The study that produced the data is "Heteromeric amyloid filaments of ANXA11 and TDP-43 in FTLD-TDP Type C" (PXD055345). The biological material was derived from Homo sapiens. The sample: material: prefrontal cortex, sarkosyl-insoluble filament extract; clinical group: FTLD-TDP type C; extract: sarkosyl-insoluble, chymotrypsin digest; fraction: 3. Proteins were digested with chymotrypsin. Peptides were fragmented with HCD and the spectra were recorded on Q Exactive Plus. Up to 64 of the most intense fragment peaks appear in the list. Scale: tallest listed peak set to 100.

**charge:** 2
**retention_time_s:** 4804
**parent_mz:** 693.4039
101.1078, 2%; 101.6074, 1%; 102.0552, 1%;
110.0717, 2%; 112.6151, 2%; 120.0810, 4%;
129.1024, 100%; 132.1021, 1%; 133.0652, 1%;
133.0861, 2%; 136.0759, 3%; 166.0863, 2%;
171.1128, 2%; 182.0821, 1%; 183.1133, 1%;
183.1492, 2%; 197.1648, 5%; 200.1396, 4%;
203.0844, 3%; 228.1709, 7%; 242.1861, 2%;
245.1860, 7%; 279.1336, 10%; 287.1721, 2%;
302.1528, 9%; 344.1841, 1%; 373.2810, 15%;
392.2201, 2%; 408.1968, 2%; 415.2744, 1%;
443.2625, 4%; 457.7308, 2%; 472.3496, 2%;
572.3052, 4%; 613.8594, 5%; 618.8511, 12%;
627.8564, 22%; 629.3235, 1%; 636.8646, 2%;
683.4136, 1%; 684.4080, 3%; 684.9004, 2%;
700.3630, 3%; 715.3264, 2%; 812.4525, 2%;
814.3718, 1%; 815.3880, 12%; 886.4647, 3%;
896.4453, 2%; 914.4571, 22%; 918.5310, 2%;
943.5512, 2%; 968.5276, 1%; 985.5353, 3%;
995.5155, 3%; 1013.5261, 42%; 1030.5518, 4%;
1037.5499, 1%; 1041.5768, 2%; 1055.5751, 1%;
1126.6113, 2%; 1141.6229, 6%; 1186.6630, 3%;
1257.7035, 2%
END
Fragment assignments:
132.1021	y1
245.1860	y2
373.2810	y3
472.3496	y4
943.5512	y9
1186.6630	y12
1257.7035	y13
200.1396	b2
287.1721	b3
443.2625	b5
572.3052	b6
629.3235	b7
700.3630	b8
815.3880	b9
408.1968	b9(2+)
914.4571	b10
457.7308	b10(2+)
1013.5261	b11
1141.6229	b12
627.8564	b13(2+)
183.1133	b2-NH3
896.4453	b10-H2O
995.5155	b11-H2O
618.8511	b13-H2O(2+)
101.1078	a1
886.4647	a10
985.5353	a11
228.1709	internal VK
242.1861	internal KL
102.0552	E immonium
Top hit: KASGVEGADVVKLL, probability 99%
Monoisotopic mass: 1384.7926 Da | Matched intensity: 51% | Cleavages seen: 12 of 13 | Organism: Homo sapiens | Residues the ladder does not order: G4-V5